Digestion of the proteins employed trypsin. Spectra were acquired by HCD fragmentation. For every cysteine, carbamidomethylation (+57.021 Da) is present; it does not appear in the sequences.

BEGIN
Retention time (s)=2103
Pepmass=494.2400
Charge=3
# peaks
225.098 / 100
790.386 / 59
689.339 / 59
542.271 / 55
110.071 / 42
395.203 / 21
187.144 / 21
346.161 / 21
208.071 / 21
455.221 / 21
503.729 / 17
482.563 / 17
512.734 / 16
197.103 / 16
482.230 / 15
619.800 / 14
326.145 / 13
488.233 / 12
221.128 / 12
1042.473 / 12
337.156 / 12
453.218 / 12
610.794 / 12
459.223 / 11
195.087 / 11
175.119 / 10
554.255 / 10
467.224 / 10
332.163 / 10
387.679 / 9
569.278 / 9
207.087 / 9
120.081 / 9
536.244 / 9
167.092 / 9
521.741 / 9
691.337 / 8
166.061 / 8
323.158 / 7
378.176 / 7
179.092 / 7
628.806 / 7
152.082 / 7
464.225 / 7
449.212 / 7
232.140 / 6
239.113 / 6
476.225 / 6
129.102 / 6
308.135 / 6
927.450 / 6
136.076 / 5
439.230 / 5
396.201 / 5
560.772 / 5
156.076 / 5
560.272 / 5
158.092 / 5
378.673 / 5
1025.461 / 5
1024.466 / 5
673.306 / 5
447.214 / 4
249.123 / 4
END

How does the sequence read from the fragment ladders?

Neutral precursor mass: 1479.698 Da, from m/z 494.2400 at charge 3+.

The y series goes from the C-terminus, and its starting value is water plus a proton (19.018):
y1 175.119: +156.101 = R
y2 232.140: +57.021 = G
y3 395.203: +163.063 = Y
y4 542.271: +147.068 = F
y5 689.339: +147.068 = F
y6 790.386: +101.047 = T
y7 927.450: +137.064 = H
y8 1042.473: +115.023 = tentatively D
Delta (MH+ - last y): 438.23 = an unread stretch

b series, N-terminal residue first, counted from a proton (1.007):
b2 225.098: +224.091 = perhaps H + S (order unknown)
b3 326.145: +101.047 = T
b4 439.230: +113.085 = L/I
b5 554.255: +115.025 = tentatively D

From these steps alone: [224.091 Da]TL[115.025 Da]HTFFYGR. Each L may be isoleucine.

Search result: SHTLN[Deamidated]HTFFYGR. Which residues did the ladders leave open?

SH accounts for the 224.091 gap (calc. 224.091).
N[Deamidated] accounts for the 115.025 gap (calc. 115.027).
The whole peptide comes to 1479.690 Da, against 1479.698 measured.

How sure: 90%
Assigned peaks:
y1+	175.12
y2+	232.14
y3+	395.20
y4+	542.27
y5+	689.34
y6+	790.39
y7+	927.45
y7++	464.23
y8+	1042.47
y8++	521.74
y10++	628.81
b2+	225.10
b3+	326.15
b4+	439.23
b5+	554.26
b6++	346.16
y1-NH3+	158.09
y3-NH3+	378.18
y7-H2O++	455.22
y8-H2O+	1024.47
y8-H2O++	512.73
y9-H2O++	569.28
y10-H2O++	619.80
b2-H2O+	207.09
b3-H2O+	308.14
b5-H2O+	536.24
b6-H2O+	673.31
b6-H2O++	337.16
b7-H2O++	387.68
a2+	197.10
p-H2O+++	488.23
int. TF-CO	221.13
int. HT	239.11
int. TF	249.12
int. HTLN[Deamidated]	467.22
immonium H	110.07
immonium F	120.08
immonium Y	136.08
y8-H2O+ iso1	1025.46